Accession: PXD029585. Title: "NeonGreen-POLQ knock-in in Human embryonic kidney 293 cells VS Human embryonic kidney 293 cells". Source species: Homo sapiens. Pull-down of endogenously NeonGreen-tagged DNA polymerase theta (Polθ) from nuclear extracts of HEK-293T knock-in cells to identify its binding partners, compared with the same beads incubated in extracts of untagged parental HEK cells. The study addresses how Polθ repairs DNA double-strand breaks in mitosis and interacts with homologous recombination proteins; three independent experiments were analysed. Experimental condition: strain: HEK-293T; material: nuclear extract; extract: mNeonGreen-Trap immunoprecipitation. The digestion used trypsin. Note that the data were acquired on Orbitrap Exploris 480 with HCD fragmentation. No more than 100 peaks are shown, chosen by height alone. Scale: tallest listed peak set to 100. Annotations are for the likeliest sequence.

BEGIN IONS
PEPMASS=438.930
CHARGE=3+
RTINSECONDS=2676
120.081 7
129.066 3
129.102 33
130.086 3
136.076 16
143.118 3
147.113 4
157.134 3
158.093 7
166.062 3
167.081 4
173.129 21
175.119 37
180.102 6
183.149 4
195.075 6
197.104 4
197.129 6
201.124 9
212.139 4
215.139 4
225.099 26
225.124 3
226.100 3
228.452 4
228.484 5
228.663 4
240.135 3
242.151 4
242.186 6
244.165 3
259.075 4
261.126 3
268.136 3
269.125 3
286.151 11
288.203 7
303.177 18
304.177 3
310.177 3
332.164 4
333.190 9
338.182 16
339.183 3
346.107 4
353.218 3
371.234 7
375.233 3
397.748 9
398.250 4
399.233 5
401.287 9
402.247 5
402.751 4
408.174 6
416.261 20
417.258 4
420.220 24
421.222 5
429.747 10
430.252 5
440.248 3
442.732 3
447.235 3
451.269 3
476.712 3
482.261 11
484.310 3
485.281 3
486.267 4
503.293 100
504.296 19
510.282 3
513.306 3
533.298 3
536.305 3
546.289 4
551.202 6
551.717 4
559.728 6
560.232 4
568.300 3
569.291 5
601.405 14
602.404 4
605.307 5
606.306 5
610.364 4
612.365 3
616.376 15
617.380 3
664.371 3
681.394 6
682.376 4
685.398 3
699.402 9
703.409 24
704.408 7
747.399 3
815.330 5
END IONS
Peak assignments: 158.09 is y1-NH3; 173.13 is internal-SL-CO; 175.12 is y1; 201.12 is internal-SL; 242.15 is internal-LQ; 242.19 is b2; 286.15 is y2-NH3; 303.18 is y2; 353.22 is b3-H2O; 398.25 is y3-H2O; 399.23 is y3-NH3; 416.26 is y3; 484.31 is b4; 485.28 is y4-H2O; 486.27 is y4-NH3; 503.29 is y4; 504.30 is y4 M+1; 612.37 is b5; 616.38 is y5; 617.38 is y5 M+1; 681.39 is b6-H2O; 682.38 is b6-NH3; 685.40 is y6-H2O; 699.40 is b6; 703.41 is y6; 704.41 is y6 M+1
Interpretation: LKELQSLSLQR - high
Modifications: none
Formula: C57H103N17O18
Backbone bonds with an ion: 8 of 10
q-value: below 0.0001
Protein match: Distal membrane-arm assembly complex protein 2 (DMAC2, Q9NW81)
Position in protein: 147-157